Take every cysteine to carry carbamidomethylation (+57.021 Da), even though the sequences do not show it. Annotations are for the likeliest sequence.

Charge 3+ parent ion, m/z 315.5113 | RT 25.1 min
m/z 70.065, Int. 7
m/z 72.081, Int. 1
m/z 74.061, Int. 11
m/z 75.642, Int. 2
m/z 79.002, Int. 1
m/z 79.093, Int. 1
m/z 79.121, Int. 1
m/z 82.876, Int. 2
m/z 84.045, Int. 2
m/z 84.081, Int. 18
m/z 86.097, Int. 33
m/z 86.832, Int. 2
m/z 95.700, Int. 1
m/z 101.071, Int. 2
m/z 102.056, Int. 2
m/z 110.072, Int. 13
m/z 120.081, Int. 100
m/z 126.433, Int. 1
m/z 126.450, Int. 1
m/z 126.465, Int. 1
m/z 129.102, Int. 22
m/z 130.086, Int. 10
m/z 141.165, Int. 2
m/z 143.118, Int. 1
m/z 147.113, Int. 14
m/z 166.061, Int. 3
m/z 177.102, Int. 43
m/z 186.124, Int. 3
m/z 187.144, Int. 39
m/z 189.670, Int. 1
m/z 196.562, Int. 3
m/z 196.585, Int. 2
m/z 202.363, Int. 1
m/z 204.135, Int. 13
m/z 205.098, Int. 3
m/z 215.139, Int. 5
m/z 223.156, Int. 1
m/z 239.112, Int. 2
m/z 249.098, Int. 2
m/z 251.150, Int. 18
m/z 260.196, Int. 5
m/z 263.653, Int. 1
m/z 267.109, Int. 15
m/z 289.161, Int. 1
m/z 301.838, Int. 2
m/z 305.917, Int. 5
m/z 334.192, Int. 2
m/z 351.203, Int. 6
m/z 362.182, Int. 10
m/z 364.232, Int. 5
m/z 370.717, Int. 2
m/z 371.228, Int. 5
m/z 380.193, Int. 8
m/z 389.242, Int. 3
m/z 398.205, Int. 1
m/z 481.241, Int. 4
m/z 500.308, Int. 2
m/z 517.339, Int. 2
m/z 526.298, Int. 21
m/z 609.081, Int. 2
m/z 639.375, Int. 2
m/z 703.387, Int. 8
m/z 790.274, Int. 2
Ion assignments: 147.113 y1 +K, 74.061 y1²⁺, 260.196 y2 +L, 389.242 y3 +E, 526.298 y4 +H, 263.653 y4²⁺, 639.375 y5 +L, 370.717 y6²⁺ +T, 205.098 b2 +GF, 129.102 y1-H2O, 130.086 y1-NH3, 371.228 y3-H2O, 177.102 a2, 187.144 internal TL-CO, 215.139 internal TL, 223.156 internal LH-CO, 239.112 internal HE-CO, 249.098 internal HE-H2O, 251.150 internal LH, 267.109 internal HE, 362.182 internal LHE-H2O, 380.193 internal LHE, 481.241 internal TLHE, 84.045 imm(E-H2O), 84.081 imm(K-NH3), 86.097 imm(L/I), 102.056 imm(E), 110.072 imm(H), 120.081 imm(F)
Possible identities:
  GFTLHELK: almost certain
Chemical formula: C44H69N11O12
Backbone bonds with an ion: 6 of 7
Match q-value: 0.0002
Protein match: DMAP1-binding domain-containing protein (SMACR_08032, A0A8S8ZUE3)
Position in protein: 1377-1384
Precursor neutral mass: 943.512 Da
Residues whose order the peaks leave open: G1-F2

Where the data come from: Taxonomy: Sordaria macrospora. Experimental condition: strain: R19027 (wild type); genotype: wild type; genome: PRJNA391581; material: mycelium; time: 7 days; medium: BMM liquid medium; method: trypsin digestion, pH 8. The sample was digested using trypsin.